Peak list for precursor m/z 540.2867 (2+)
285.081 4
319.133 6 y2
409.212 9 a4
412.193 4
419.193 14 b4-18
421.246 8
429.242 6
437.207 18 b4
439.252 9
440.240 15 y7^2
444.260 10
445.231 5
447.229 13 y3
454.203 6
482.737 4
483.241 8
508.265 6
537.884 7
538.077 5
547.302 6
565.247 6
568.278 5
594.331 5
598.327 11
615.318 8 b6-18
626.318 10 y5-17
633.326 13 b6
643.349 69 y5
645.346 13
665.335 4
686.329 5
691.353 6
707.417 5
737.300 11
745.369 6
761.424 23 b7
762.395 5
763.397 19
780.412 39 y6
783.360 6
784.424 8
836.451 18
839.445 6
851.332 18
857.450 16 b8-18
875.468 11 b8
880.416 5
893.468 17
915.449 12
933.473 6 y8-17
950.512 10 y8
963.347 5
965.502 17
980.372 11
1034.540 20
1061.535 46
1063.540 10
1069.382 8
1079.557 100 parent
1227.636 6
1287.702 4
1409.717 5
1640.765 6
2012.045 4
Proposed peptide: EAVHPVKNW, probability 0.99
Precursor error: +2.7 ppm
Share of listed intensity explained: 47%
Backbone bonds with an ion: 7 of 8
From protein: Malonyl-CoA decarboxylase, mitochondrial (MLYCD, O95822)
Organism: Homo sapiens
Residues whose order the peaks leave open: P5-V6

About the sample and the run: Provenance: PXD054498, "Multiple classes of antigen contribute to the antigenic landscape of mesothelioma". The specimen is from Homo sapiens. Sample details: material: pleural effusion cells; clinical group: epithelioid malignant pleural mesothelioma; extract: HLA class I peptides (W6/32 immunoprecipitation). These are peptides measured without any protease digest. Data acquired on Bruker Daltonics timsTOF series.